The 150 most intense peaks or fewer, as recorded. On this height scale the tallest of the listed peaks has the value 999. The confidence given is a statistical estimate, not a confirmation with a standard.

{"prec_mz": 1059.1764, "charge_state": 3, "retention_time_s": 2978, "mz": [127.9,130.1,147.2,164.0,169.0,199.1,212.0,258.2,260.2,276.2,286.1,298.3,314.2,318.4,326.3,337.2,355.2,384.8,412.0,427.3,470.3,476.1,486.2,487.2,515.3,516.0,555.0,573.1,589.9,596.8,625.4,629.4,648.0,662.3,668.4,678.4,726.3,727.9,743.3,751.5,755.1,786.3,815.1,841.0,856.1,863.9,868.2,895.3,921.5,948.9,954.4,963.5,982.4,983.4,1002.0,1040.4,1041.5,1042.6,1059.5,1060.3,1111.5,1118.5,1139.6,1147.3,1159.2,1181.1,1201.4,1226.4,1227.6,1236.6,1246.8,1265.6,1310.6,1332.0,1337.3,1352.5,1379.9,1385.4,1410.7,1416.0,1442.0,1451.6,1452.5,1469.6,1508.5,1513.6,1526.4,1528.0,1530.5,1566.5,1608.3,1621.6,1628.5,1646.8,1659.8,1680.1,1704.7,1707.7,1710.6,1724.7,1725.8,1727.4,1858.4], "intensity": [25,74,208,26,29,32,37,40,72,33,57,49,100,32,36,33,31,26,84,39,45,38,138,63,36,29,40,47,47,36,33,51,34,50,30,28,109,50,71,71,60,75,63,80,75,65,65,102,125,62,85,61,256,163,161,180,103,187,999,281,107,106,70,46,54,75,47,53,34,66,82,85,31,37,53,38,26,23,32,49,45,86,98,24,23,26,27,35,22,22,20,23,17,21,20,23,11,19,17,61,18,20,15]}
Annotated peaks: 147.2 -> y1, 258.2 -> b2, 276.2 -> y2, 337.2 -> b3-H2O, 355.2 -> b3, 486.2 -> y4, 573.1 -> y5, 726.3 -> y13^2, 786.3 -> b8, 982.4 -> b10, 983.4 -> b10 M+1, 1040.4 -> y9, 1041.5 -> y9 M+1, 1111.5 -> y10, 1147.3 -> y22^2, 1181.1 -> b24^2, 1236.6 -> b25-H2O^2, 1352.5 -> b14, 1451.6 -> y13, 1452.5 -> y13 M+1, 1707.7 -> b18-NH3, 1724.7 -> b18, 1725.8 -> b18 M+1
Plausible peptides:
- RTPEGSASPVPSEGGSNNPQDAPQELSPIEK | almost certain, 99%
PTMs: none; Molecular formula: C132H211N39O52; Monoisotopic mass: 3174.5065 Da; Bonds covered: 14 of 30; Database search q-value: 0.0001

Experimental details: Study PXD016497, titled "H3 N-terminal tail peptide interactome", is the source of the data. The sample material stems from Xenopus laevis. The sample: material: egg extract; extract: biotinylated H3.3 N-terminal tail peptide pull-down, streptavidin beads. enzyme=trypsin. Instrument = Orbitrap Fusion; fragmentation = HCD. Fragments were measured at unit resolution, so match them within 0.5 m/z.